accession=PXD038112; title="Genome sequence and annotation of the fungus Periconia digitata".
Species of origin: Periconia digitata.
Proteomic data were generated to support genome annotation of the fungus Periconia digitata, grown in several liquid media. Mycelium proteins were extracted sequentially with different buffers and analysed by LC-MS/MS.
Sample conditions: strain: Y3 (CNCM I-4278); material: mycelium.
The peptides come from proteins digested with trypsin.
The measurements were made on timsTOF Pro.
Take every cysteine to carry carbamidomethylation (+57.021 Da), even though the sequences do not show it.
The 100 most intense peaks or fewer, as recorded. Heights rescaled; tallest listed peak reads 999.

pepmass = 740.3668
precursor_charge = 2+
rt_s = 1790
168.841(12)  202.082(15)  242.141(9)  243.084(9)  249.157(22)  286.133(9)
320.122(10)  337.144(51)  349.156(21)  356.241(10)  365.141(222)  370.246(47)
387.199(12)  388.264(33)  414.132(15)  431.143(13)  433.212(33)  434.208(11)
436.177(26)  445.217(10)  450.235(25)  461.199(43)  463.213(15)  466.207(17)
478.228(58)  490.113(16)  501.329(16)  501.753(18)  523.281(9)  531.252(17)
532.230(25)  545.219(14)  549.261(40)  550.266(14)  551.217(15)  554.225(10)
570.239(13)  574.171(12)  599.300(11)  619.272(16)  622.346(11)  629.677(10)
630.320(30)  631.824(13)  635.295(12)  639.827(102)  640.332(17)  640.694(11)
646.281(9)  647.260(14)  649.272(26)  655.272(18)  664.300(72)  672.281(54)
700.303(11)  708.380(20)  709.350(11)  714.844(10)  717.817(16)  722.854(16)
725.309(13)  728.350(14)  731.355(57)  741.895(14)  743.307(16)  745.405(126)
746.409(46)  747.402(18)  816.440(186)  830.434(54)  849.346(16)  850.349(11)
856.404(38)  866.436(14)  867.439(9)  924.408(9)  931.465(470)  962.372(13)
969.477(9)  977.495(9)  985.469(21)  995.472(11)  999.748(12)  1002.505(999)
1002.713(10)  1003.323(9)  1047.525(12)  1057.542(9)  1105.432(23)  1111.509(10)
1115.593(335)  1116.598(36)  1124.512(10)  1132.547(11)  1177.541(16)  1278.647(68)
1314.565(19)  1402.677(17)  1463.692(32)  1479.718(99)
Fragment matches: 202.082 -> b2; 337.144 -> a3; 365.141 -> b3; 450.235 -> a4; 461.199 -> b4-NH3; 463.213 -> internal-YLAD; 478.228 -> b4; 501.329 -> y4; 501.753 -> y9²⁺; 531.252 -> b5-H2O; 532.230 -> b5-NH3; 549.261 -> b5; 550.266 -> b5+i; 639.827 -> y11²⁺; 640.332 -> y11²⁺+i; 646.281 -> b6-H2O; 647.260 -> b6-NH3; 664.300 -> b6; 731.355 -> precursor-H2O²⁺; 745.405 -> y6; 746.409 -> y6+i; 816.440 -> y7; 931.465 -> y8; 962.372 -> b9-NH3; 985.469 -> y9-NH3; 1002.505 -> y9; 1115.593 -> y10; 1116.598 -> y10+i; 1278.647 -> y11; 1479.718 -> precursor
What it could be:
1) SNYLADADELQIK	99%
Precursor error: -4.2 ppm
From protein: Glutamate synthase [NADH] (PDIGIT_LOCUS4190, A0A9W4UBD5)
Protein positions: 1005-1017
Organism: Periconia digitata
Termini: one end was not made by the enzyme
Order not fixed by the main ion series: S1-N2, D8-E9, L10-K13